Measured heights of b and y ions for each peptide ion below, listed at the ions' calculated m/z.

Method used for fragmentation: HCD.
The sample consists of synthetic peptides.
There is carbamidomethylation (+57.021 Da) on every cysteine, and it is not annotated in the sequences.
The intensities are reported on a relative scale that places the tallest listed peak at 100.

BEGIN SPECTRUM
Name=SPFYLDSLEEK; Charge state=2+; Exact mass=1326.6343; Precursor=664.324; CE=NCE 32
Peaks
peak 147.113 / 13 <y1>
peak 185.092 / 62 <b2>
peak 276.155 / 25 <y2>
peak 332.160 / 53 <b3>
peak 405.198 / 18 <y3>
peak 495.224 / 16 <b4>
peak 498.748 / 1 <y8++>
peak 518.282 / 11 <y4>
peak 572.282 / 1 <y9++>
peak 605.314 / 41 <y5>
peak 608.308 / 4 <b5>
peak 620.808 / 21 <y10++>
peak 720.341 / 56 <y6>
peak 723.335 / 4 <b6>
peak 810.367 / 2 <b7>
peak 833.425 / 95 <y7>
peak 996.488 / 100 <y8>
peak 1143.557 / 64 <y9>
peak 1240.610 / 2 <y10>
END SPECTRUM

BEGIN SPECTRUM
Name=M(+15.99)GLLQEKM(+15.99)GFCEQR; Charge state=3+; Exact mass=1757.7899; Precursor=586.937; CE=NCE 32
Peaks
peak 175.119 / 14 <y1>
peak 205.064 / 60 <b2>
peak 296.629 / 2 <y4++>
peak 303.178 / 40 <y2>
peak 318.148 / 85 <b3>
peak 431.232 / 4 <b4>
peak 432.220 / 19 <y3>
peak 536.239 / 22 <y8++>
peak 559.291 / 3 <b5>
peak 592.251 / 84 <y4>
peak 600.760 / 28 <y9++>
peak 664.790 / 29 <y10++>
peak 688.333 / 4 <b6>
peak 721.332 / 98 <y11++>
peak 739.319 / 19 <y5>
peak 777.874 / 14 <y12++>
peak 796.341 / 100 <y6>
peak 806.385 / 28 <y13++>
peak 943.376 / 38 <y7>
peak 1071.471 / 12 <y8>
peak 1200.514 / 10 <y9>
END SPECTRUM

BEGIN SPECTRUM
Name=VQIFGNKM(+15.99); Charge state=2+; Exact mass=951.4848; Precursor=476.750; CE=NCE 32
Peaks
peak 166.053 / 9 <y1>
peak 228.134 / 100 <b2>
peak 294.148 / 21 <y2>
peak 306.644 / 6 <y5++>
peak 341.218 / 8 <b3>
peak 363.186 / 1 <y6++>
peak 408.191 / 7 <y3>
peak 465.213 / 30 <y4>
peak 612.281 / 42 <y5>
peak 725.365 / 34 <y6>
peak 853.424 / 1 <y7>
END SPECTRUM

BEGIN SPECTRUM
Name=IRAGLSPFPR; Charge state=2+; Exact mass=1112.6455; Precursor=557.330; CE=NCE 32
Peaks
peak 175.119 / 46 <y1>
peak 270.192 / 22 <b2>
peak 272.172 / 17 <y2>
peak 348.214 / 11 <b7++>
peak 500.788 / 11 <y9++>
peak 511.335 / 5 <b5>
peak 516.293 / 20 <y4>
peak 598.367 / 24 <b6>
peak 603.325 / 26 <y5>
peak 716.409 / 6 <y6>
peak 773.430 / 25 <y7>
peak 842.488 / 72 <b8>
peak 844.468 / 100 <y8>
END SPECTRUM

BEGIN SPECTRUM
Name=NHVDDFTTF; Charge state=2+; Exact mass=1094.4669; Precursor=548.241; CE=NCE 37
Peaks
peak 166.086 / 100 <y1>
peak 252.109 / 49 <b2>
peak 267.134 / 20 <y2>
peak 351.178 / 20 <b3>
peak 466.204 / 7 <b4>
peak 581.231 / 35 <b5>
peak 728.300 / 9 <b6>
END SPECTRUM

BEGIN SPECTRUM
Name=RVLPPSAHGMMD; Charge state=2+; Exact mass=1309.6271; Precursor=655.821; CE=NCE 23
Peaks
peak 134.045 / 2 <y1>
peak 256.177 / 5 <b2>
peak 265.085 / 6 <y2>
peak 369.261 / 50 <b3>
peak 396.126 / 3 <y3>
peak 429.751 / 29 <b8++>
peak 453.147 / 4 <y4>
peak 458.262 / 61 <b9++>
peak 466.314 / 5 <b4>
peak 523.782 / 100 <b10++>
peak 589.302 / 91 <b11++>
peak 590.206 / 20 <y5>
peak 650.398 / 7 <b6>
peak 661.243 / 6 <y6>
peak 721.436 / 28 <b7>
peak 748.275 / 2 <y7>
peak 845.328 / 4 <y8>
peak 858.494 / 15 <b8>
peak 915.516 / 5 <b9>
peak 942.381 / 43 <y9>
peak 1046.556 / 3 <b10>
peak 1055.465 / 2 <y10>
END SPECTRUM

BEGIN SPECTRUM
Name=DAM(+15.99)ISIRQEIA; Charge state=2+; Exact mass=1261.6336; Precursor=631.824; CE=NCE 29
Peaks
peak 187.071 / 11 <b2>
peak 203.139 / 18 <y2>
peak 334.107 / 90 <b3>
peak 447.191 / 12 <b4>
peak 460.240 / 1 <y4>
peak 466.237 / 7 <b8++>
peak 530.758 / 22 <b9++>
peak 534.223 / 7 <b5>
peak 538.792 / 3 <y9++>
peak 616.341 / 31 <y5>
peak 729.425 / 23 <y6>
peak 803.408 / 8 <b7>
peak 816.457 / 100 <y7>
peak 929.541 / 51 <y8>
peak 931.467 / 8 <b8>
peak 1060.509 / 57 <b9>
peak 1076.577 / 4 <y9>
peak 1173.593 / 1 <b10>
END SPECTRUM

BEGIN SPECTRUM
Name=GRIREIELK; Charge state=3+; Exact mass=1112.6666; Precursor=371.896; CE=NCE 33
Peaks
peak 147.113 / 21 <y1>
peak 214.130 / 5 <b2>
peak 242.161 / 6 <b4++>
peak 260.197 / 8 <y2>
peak 306.682 / 38 <b5++>
peak 327.214 / 2 <b3>
peak 363.224 / 19 <b6++>
peak 389.239 / 1 <y3>
peak 427.746 / 100 <b7++>
peak 450.779 / 1 <y7++>
peak 483.315 / 1 <b4>
peak 484.288 / 5 <b8++>
peak 502.324 / 1 <y4>
peak 725.442 / 2 <b6>
peak 854.484 / 5 <b7>
END SPECTRUM

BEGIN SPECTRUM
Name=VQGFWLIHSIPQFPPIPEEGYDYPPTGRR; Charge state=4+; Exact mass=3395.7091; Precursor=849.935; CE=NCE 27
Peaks
peak 175.119 / 4 <y1>
peak 228.134 / 33 <b2>
peak 285.156 / 8 <b3>
peak 342.201 / 4 <y6++>
peak 423.733 / 18 <y7++>
peak 432.224 / 4 <b4>
peak 481.246 / 1 <y8++>
peak 491.269 / 1 <b8++>
peak 512.907 / 2 <y13+++>
peak 534.785 / 8 <b9++>
peak 615.304 / 81 <y16+++>
peak 664.327 / 2 <y17+++>
peak 683.395 / 2 <y6>
peak 703.883 / 5 <b12++>
peak 731.388 / 2 <b6>
peak 739.364 / 33 <y19+++>
peak 768.857 / 20 <y13++>
peak 777.417 / 6 <b13++>
peak 825.400 / 4 <y14++>
peak 844.472 / 8 <b7>
peak 846.458 / 15 <y7>
peak 851.756 / 5 <y22+++>
peak 873.926 / 30 <y15++>
peak 889.450 / 4 <y23+++>
peak 922.452 / 100 <y16++>
peak 927.145 / 3 <y24+++>
peak 981.531 / 3 <b8>
peak 989.171 / 8 <y25+++>
peak 995.987 / 18 <y17++>
peak 1057.201 / 34 <y27+++>
peak 1060.016 / 4 <y18++>
peak 1068.562 / 6 <b9>
peak 1108.542 / 46 <y19++>
peak 1165.084 / 3 <y20++>
peak 1181.647 / 17 <b10>
peak 1208.600 / 6 <y21++>
peak 1277.130 / 6 <y22++>
peak 1333.672 / 2 <y23++>
peak 1406.758 / 3 <b12>
peak 1553.826 / 7 <b13>
END SPECTRUM